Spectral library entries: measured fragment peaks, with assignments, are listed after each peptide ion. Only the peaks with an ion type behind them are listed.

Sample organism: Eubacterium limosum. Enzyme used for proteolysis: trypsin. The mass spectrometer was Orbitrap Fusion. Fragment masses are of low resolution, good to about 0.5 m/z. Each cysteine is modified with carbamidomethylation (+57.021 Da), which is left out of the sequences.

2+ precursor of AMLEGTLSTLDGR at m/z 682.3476
> 232.10 | 14 (y2)
> 347.13 | 23 (y3)
> 445.22 | 15 (b4)
> 460.27 | 21 (y4)
> 561.35 | 29 (y5)
> 572.51 | 14 (y11-H2O(2+))
> 581.54 | 85 (y11(2+))
> 585.38 | 12 (b6-H2O)
> 603.29 | 15 (b6)
> 648.34 | 100 (y6)
> 649.38 | 34 (y6+i)
> 673.33 | 91 (parent-H2O(2+))
> 716.39 | 38 (b7)
> 761.44 | 36 (y7)
> 919.52 | 58 (y9)
> 920.54 | 23 (y9+i)
> 1048.57 | 30 (y10)
> 1049.62 | 16 (y10+i)
> 1132.66 | 17 (b11)
> 1161.69 | 14 (y11)
Conf.: confident

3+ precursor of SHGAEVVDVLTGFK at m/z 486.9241
> 332.95 | 25 (y6(2+))
> 340.64 | 57 (b7(2+))
> 351.32 | 37 (y3)
> 390.27 | 35 (y7(2+))
> 398.10 | 32 (b8(2+))
> 439.91 | 34 (y8(2+))
> 447.93 | 100 (b9(2+))
> 452.24 | 68 (y4)
> 481.32 | 39 (parent-H2O(3+))
> 504.55 | 69 (b10(2+))
> 555.02 | 68 (b11(2+))
> 565.40 | 63 (y5)
> 566.32 | 23 (y5+i)
> 581.37 | 42 (b6)
> 582.50 | 18 (b6+i)
> 656.99 | 92 (b13(2+))
> 664.35 | 30 (y6)
> 665.38 | 12 (y6+i)
> 680.37 | 21 (b7)
> 779.48 | 66 (y7)
> 780.51 | 31 (y7+i)
> 795.45 | 13 (b8)
Conf.: confident

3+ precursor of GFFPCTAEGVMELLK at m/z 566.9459
> 177.12 | 6 (a2)
> 205.22 | 8 (b2)
> 352.25 | 22 (b3)
> 366.92 | 6 (y6(2+))
> 382.32 | 8 (b7-H2O(2+))
> 391.26 | 8 (b7(2+))
> 395.27 | 14 (y7(2+))
> 450.85 | 9 (y8-H2O(2+))
> 455.85 | 14 (b8(2+))
> 459.81 | 6 (y8(2+))
> 495.52 | 11 (y9(2+))
> 502.35 | 6 (y4)
> 524.75 | 8 (b10-H2O(2+))
> 533.91 | 43 (b10(2+))
> 545.96 | 14 (y10(2+))
> 633.36 | 54 (y5)
> 634.42 | 13 (y5+i)
> 663.94 | 7 (b12(2+))
> 674.54 | 100 (y12(2+))
> 710.35 | 6 (b6)
> 720.61 | 18 (b13(2+))
> 732.51 | 8 (y6)
> 748.04 | 60 (y13(2+))
> 763.29 | 6 (b7-H2O)
> 777.05 | 34 (b14(2+))
> 789.47 | 25 (y7)
> 790.38 | 12 (y7+i)
> 918.59 | 10 (y8)
> 919.42 | 6 (y8+i)
Conf.: confident